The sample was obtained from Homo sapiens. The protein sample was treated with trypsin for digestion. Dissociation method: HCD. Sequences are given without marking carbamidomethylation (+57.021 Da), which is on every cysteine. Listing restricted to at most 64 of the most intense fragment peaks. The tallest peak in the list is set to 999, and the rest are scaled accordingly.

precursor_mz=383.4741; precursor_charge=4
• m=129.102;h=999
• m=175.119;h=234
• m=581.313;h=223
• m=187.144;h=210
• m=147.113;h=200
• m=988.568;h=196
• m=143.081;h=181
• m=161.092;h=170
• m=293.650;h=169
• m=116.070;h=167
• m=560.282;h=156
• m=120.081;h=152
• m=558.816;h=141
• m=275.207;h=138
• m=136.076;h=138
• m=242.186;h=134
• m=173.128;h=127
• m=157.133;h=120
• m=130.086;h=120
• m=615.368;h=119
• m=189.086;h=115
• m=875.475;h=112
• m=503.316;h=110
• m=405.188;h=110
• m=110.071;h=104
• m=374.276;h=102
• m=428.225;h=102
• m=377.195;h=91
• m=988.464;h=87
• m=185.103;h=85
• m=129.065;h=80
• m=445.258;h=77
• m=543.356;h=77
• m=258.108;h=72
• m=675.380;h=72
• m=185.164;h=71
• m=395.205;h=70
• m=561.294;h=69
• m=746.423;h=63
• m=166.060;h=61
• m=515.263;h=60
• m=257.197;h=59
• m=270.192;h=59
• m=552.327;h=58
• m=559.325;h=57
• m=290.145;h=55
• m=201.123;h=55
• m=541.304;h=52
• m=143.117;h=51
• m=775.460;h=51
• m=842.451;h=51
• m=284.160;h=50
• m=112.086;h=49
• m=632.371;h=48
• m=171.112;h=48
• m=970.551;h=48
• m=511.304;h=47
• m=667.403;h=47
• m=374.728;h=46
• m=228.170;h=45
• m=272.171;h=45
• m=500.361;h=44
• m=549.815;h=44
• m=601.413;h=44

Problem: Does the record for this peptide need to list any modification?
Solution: No modifications to list.

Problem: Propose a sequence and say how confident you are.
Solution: LSTLKIENEEVKK - confident, 99%

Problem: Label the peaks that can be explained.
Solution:
129.102  y1-H2O
147.113  y1
558.816  y9++
275.207  y2
173.128  a2
130.086  y1-NH3
615.368  y10++
503.316  y4
374.276  y3
543.356  b5
257.197  y2-H2O
201.123  b2
284.160  b3-H2O
632.371  y5
549.815  y9-H2O++

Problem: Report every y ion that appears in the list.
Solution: y1, y2, y3, y4, y5, y9 and y10.